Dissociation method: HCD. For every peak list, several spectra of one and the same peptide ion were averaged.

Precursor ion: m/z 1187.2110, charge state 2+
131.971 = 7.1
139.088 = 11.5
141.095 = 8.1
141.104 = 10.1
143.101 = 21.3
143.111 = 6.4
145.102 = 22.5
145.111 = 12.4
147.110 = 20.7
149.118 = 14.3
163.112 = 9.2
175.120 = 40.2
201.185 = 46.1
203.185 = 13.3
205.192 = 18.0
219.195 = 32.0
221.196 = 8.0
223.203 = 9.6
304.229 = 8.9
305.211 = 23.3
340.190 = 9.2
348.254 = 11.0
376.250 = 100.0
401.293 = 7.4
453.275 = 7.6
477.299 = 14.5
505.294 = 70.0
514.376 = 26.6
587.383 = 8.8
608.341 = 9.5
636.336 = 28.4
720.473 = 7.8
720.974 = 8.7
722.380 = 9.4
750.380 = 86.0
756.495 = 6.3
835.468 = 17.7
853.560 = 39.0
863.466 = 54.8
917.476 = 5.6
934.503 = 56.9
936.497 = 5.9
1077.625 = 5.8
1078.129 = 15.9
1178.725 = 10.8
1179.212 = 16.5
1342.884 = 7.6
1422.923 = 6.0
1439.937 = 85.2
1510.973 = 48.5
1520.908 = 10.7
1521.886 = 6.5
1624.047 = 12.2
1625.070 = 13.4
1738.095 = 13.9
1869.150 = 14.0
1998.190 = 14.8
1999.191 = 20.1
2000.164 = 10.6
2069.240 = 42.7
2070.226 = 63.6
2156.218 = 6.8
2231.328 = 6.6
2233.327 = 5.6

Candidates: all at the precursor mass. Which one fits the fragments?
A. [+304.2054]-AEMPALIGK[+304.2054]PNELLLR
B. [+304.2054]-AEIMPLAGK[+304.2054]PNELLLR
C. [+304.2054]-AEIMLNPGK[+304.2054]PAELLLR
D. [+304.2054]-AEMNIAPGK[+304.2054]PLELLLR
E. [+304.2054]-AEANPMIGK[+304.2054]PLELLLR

D

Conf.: confident, 99%
Assigned peaks:
376.250 b1
750.380 b4
1439.937 y10
505.294 b2
2070.226 b14-NH3 isotope
934.503 b6
863.466 b5
1510.973 y11
2069.240 b14-NH3
175.120 y1
853.560 y7
636.336 b3
514.376 y4
305.211 cleaved tag
1999.191 y15 isotope
835.468 a5
1179.212 precursor-NH3^2+ isotope
1998.190 y15
477.299 a2
1869.150 y14
1738.095 y13
1625.070 y12 isotope
1624.047 y12
348.254 a1
1178.725 precursor-NH3^2+
2000.164 y15 2nd isotope
608.341 a3
722.380 a4
340.190 int PLE
587.383 int PGK[+304.2054]
720.974 y10^2+ isotope
720.473 y10^2+
453.275 int PLEL
1342.884 y9
401.293 y3
756.495 y6
1422.923 y10-NH3
917.476 b6-NH3